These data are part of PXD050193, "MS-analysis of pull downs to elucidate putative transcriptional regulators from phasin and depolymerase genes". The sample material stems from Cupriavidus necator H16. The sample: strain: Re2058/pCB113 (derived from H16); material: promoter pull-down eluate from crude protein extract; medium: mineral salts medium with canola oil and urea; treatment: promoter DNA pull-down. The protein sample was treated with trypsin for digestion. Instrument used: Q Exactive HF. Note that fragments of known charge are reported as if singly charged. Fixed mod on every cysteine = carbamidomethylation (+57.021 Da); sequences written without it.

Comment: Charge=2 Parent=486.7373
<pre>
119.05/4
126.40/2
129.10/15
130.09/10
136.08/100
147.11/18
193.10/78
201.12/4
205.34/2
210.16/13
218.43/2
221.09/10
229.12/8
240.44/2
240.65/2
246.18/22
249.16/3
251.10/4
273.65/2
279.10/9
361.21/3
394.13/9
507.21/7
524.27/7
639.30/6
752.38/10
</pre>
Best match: GYLDYDVK
Chance of being right: 0.99
Next best: nothing close
Chemical formula: C45H65N9O15
Calculated mass: 971.4600 Da
Precursor error: +0.0 ppm
Taxon: Cupriavidus necator
Peak annotations:
129.10	y1-H2O
130.09	y1-NH3
136.08	Imm-Y
147.11	y1
193.10	a2
201.12	internal LD-CO
221.09	b2
229.12	internal LD
246.18	y2
251.10	internal DY-CO
279.10	internal DY
361.21	y3
394.13	internal DYD
507.21	internal LDYD
524.27	y4
639.30	y5
752.38	y6